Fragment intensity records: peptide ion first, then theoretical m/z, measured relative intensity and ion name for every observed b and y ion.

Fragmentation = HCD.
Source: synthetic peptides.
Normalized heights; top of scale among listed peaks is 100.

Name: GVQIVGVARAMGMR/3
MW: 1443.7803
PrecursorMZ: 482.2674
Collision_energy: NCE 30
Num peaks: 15
157.097 19 b2
175.119 33 y1
285.156 26 b3
363.181 2 y3
396.702 10 y7^2
398.240 6 b4
446.236 7 y8^2
474.747 81 y9^2
497.308 4 b5
524.281 95 y10^2
565.258 3 y5
580.823 85 y11^2
635.842 5 b13^2
644.852 100 y12^2
653.398 10 b7

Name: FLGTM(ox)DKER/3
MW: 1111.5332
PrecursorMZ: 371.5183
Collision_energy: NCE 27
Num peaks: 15
175.119 10 y1
216.632 1 y3^2
261.160 6 b2
274.145 1 y4^2
304.162 7 y2
318.181 1 b3
347.663 19 y5^2
398.187 19 y6^2
426.698 100 y7^2
432.257 15 y3
483.240 34 y8^2
547.283 18 y4
694.319 10 y5
795.367 1 y6
852.388 3 y7

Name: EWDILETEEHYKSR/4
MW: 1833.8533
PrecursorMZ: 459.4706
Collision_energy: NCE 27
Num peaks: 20
175.119 3 y1
262.151 2 y2
277.158 1 y4^2
345.688 6 y5^2
350.505 8 y8^3
390.246 5 y3
410.209 10 y6^2
431.156 23 b3
431.214 4 y10^3
474.730 17 y7^2
525.244 100 b12^3
525.254 100 y8^2
544.240 19 b4
553.309 11 y4
589.775 84 y9^2
646.318 13 y10^2
657.324 5 b5
690.368 7 y5
786.367 1 b6
819.411 4 y6

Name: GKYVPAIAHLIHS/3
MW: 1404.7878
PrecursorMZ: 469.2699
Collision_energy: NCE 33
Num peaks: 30
106.050 5 y1
186.124 48 b2
235.142 63 y4^2
243.109 37 y2
273.158 3 b5^2
303.672 12 y5^2
308.676 1 b6^2
339.190 8 y6^2
349.187 21 b3
356.193 12 y3
395.732 10 y7^2
431.251 10 y8^2
448.255 15 b4
469.266 21 b9^2
469.277 21 y4
479.777 100 y9^2
525.808 4 b10^2
529.311 7 y10^2
545.308 2 b5
582.350 1 b11^2
606.336 18 y5
610.843 1 y11^2
616.345 13 b6
677.373 20 y6
729.429 3 b7
790.457 9 y7
800.466 2 b8
861.494 8 y8
937.525 1 b9
958.547 19 y9

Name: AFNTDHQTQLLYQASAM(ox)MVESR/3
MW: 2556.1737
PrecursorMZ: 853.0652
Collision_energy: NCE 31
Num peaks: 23
175.119 50 y1
219.113 16 b2
262.151 47 y2
391.194 44 y3
490.262 20 y4
522.231 38 b9^2
578.773 45 b10^2
621.302 50 y5
635.315 22 b11^2
768.338 39 y6
814.348 20 b7
816.394 13 b14^2
839.375 31 y7
915.396 20 b8
926.407 63 y8
997.444 78 y9
1043.454 100 b9
1062.496 25 y18^2
1125.503 48 y10
1156.538 92 b10
1269.622 77 b11
1288.566 34 y11
1432.686 23 b12

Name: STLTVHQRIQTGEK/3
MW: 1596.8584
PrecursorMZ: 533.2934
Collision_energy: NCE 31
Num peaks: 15
147.113 17 y1
189.087 25 b2
302.171 2 b3
333.177 3 y3
403.219 4 b4
416.238 3 y7^2
434.225 3 y4
480.267 10 y8^2
548.797 43 y9^2
598.331 36 y10^2
648.855 100 y11^2
705.397 91 y12^2
726.384 9 b13^2
755.920 7 y13^2
959.527 3 y8

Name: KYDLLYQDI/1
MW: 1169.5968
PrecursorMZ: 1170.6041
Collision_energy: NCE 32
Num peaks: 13
132.102 5 y1
292.166 18 b2
375.187 16 y3
407.193 52 b3
520.277 74 b4
538.251 11 y4
633.361 100 b5
651.335 4 y5
764.419 4 y6
796.424 60 b6
879.446 6 y7
924.483 27 b7
1039.510 35 b8

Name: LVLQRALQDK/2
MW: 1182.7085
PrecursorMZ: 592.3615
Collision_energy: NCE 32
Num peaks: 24
147.113 59 y1
213.160 74 b2
262.140 65 y2
305.705 1 b5^2
326.244 5 b3
341.224 3 b6^2
390.198 17 y3
429.743 6 y7^2
454.302 1 b4
461.795 2 b8^2
486.285 83 y8^2
503.282 10 y4
519.309 2 b9^2
535.819 53 y9^2
574.320 12 y5
610.404 12 b5
681.441 14 b6
730.421 17 y6
794.525 39 b7
858.479 29 y7
922.583 43 b8
971.563 100 y8
1037.610 45 b9
1070.632 9 y9